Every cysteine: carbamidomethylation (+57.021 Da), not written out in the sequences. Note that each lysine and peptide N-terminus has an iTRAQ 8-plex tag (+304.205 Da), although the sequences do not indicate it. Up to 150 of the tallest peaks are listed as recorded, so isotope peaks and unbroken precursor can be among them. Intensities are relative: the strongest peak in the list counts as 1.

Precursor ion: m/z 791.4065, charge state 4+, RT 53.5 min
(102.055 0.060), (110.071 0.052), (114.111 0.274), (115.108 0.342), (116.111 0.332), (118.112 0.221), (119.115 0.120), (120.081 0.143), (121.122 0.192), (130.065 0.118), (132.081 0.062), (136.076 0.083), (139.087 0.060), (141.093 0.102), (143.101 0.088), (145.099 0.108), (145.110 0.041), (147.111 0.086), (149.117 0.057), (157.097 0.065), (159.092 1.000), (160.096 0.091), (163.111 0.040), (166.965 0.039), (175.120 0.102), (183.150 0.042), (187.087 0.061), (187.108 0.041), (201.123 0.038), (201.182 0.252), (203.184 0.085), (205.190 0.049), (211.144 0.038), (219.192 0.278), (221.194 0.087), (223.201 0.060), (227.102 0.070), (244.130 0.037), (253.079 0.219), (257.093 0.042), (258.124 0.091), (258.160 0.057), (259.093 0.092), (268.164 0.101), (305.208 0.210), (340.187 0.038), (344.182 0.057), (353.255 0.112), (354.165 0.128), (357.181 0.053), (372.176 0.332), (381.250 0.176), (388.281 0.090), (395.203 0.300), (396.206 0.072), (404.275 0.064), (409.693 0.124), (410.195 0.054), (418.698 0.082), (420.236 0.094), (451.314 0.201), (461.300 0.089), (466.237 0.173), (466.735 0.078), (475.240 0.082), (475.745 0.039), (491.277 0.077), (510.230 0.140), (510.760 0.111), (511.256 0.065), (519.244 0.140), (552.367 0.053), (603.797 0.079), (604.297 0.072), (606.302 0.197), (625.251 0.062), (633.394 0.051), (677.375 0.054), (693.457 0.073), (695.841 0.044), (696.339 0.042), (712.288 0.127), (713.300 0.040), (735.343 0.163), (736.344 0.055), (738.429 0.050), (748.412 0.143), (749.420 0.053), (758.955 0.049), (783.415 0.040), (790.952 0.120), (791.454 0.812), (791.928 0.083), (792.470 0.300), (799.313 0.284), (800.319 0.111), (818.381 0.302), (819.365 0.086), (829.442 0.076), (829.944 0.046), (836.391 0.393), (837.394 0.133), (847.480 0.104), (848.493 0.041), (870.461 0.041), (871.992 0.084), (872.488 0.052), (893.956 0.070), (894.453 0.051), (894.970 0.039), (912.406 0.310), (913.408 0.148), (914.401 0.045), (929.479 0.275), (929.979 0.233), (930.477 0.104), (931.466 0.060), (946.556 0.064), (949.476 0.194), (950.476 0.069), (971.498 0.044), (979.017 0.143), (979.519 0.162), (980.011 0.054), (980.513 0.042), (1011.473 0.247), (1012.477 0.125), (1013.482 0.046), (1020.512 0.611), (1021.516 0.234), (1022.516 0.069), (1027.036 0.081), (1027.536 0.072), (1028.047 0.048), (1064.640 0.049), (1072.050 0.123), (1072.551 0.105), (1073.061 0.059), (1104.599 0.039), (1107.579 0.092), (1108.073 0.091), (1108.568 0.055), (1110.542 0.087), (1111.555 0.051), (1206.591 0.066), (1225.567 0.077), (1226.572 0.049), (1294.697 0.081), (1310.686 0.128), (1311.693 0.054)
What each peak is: 175.120 y1; 395.203 y3; 510.230 y4; 625.251 y5; 712.288 y6; 799.313 y7; 912.406 y8; 1011.473 y9; 1110.542 y10; 1225.567 y11; 829.442 y12(2+); 893.956 y13(2+); 929.479 y14(2+); 979.017 y15(2+); 1072.050 y16(2+); 1107.579 y17(2+); 420.236 b1; 491.277 b2; 606.302 b3; 735.343 b4; 836.391 b5; 949.476 b6; 1020.512 b7; 1206.591 b8; 1027.036 b13(2+); 818.381 b5-18; 931.466 b6-18; 201.123 int LS; 258.124 int AW; 344.182 int ETI; 677.375 int EKD; 748.412 int AEKD; 102.055 immonium E; 136.076 immonium Y; 159.092 immonium W; 114.111 reporter; 115.108 reporter; 116.111 reporter; 118.112 reporter; 119.115 reporter; 121.122 reporter; 160.096 immonium W isotope; 396.206 y3 isotope; 736.344 b4 isotope; 749.420 int AEKD isotope; 800.319 y7 isotope; 829.944 y12(2+) isotope; 837.394 b5 isotope; 894.453 y13(2+) isotope; 913.408 y8 isotope; 929.979 y14(2+) isotope; 930.477 y14(2+) 2nd isotope; 950.476 b6 isotope; 979.519 y15(2+) isotope; 1012.477 y9 isotope; 1013.482 y9 2nd isotope; 1021.516 b7 isotope; 1022.516 b7 2nd isotope; 1027.536 b13(2+) isotope; 1072.551 y16(2+) isotope; 1073.061 y16(2+) 2nd isotope; 1108.073 y17(2+) isotope; 1108.568 y17(2+) 2nd isotope; 1111.555 y10 isotope; 1226.572 y11 isotope
ID: DADETIAWVAEKDVVLSSDDYGR
Estimated probability: 0.99
PTMs: only the fixed ones
Chemical formula: C124[13C]14H216N34[15N]2O48
Monoisotopic mass: 3161.5978 Da
Explained intensity: 55%

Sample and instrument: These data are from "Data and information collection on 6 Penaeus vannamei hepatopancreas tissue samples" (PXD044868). The analysed material came from Penaeus vannamei. The proteins were cleaved with trypsin. Mass spectrometer used: Q Exactive HF.